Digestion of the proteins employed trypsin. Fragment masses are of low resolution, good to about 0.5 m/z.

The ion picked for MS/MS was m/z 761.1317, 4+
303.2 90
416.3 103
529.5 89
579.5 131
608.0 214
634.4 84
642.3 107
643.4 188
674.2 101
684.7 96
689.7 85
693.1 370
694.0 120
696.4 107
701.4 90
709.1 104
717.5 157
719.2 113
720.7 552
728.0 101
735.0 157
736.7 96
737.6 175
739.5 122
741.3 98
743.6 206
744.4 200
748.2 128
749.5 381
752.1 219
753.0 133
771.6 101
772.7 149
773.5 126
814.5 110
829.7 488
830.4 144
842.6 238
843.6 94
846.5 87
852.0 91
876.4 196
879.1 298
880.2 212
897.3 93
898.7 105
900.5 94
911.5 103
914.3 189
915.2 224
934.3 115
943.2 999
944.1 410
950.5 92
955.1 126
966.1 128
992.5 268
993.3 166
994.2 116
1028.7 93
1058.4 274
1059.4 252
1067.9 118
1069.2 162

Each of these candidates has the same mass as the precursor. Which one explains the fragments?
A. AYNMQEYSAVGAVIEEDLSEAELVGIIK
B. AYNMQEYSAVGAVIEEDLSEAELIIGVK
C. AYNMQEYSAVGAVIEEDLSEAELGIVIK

It's B: AYNMQEYSAVGAVIEEDLSEAELIIGVK.

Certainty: 99%
Interpreted peaks: 303.2 is y3; 416.3 is y4; 529.5 is y5; 642.3 is y6; 693.1 is b13 2+; 749.5 is b14 2+; 771.6 is y7; 829.7 is y15 2+; 842.6 is y8; 843.6 is y8 isotope; 879.1 is y16 2+; 900.5 is b7; 943.2 is y18 2+; 992.5 is y19 2+ or b18 2+; 1058.4 is b9 or y10